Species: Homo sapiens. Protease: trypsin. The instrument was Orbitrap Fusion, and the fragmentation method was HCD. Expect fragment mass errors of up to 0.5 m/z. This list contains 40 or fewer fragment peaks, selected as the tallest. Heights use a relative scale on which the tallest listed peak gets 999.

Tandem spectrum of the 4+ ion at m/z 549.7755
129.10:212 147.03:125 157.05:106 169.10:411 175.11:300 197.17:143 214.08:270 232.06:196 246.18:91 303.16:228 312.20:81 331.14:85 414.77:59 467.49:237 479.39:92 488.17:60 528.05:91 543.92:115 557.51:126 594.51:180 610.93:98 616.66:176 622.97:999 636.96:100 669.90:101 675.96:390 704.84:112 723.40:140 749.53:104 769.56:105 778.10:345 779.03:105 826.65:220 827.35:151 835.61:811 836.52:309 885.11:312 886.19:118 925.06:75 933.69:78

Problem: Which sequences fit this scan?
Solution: SSGVPVDGFYTEEVRQGGRR
Estimated probability: 99%

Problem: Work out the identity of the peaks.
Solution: 414.77 [y7++]; 479.39 [y8++]; 543.92 [y9++]; 594.51 [y10++]; 675.96 [y11++]; 749.53 [y12++]; 778.10 [y13++]; 835.61 [y14++]; 557.51 [y14+++]; 885.11 [y15++]; 622.97 [y16+++]; 232.06 [b3]; 826.65 [y14-H2O++]; 214.08 [b3-H2O]; 147.03 [a2]; 303.16 [a4]; 157.05 [b2-H2O or y1-H2O]; 175.11 [y1 or b2]; 331.14 [y2 or b4]

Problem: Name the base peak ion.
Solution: The ion y16+++ gives the peak at m/z 622.97; it corresponds to the last 16 residues (PVDGFYTEEVRQGGRR), charge 3+.

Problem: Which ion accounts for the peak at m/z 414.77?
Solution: m/z 414.77 corresponds to y7++, i.e. the last 7 residues (VRQGGRR), charge 2+.

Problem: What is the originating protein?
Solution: Cancer-related nucleoside-triphosphatase (NTPCR, Q9BSD7), residues 28 to 47.